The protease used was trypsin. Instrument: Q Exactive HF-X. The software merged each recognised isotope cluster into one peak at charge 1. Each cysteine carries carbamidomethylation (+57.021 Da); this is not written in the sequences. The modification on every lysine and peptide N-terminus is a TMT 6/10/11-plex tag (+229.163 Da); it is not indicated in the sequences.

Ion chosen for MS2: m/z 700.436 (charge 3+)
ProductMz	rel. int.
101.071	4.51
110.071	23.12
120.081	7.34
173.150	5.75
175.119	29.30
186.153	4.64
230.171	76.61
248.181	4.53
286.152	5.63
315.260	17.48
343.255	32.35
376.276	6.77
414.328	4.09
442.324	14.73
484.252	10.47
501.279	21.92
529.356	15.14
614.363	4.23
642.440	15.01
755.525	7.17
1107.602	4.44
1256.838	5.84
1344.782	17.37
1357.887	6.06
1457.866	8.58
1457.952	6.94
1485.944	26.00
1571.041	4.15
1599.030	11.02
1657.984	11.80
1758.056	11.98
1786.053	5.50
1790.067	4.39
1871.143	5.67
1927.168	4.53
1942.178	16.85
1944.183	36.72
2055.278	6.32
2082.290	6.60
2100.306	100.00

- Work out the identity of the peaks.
  175.12 y1 +R | 501.28 y4 +PTQ | 614.36 y5 +I | 1344.78 y10 | 1457.87 y11 +I | 1657.98 y13 +SL | 343.26 b1 +L | 442.32 b2 +V | 529.36 b3 +S | 642.44 b4 +L | 755.53 b5 +I | 1256.84 b8 +GSK | 1357.89 b9 +T | 1485.94 b10 +Q | 1599.03 b11 +I | 286.15 y2-NH3 | 484.25 y4-NH3 | 315.26 a1 | 414.33 a2 | 1457.95 a10 | 1571.04 a11 | 101.07 Q immonium | 230.17 whole tag

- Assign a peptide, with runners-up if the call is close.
  LVSLIGSKTQIPTQR, probability 99%

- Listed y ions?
  y1, y4, y5, y10, y11 and y13.

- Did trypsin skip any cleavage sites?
  1, on the C-terminal side of K8.

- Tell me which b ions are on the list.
  b1, b2, b3, b4, b5, b8, b9, b10 and b11.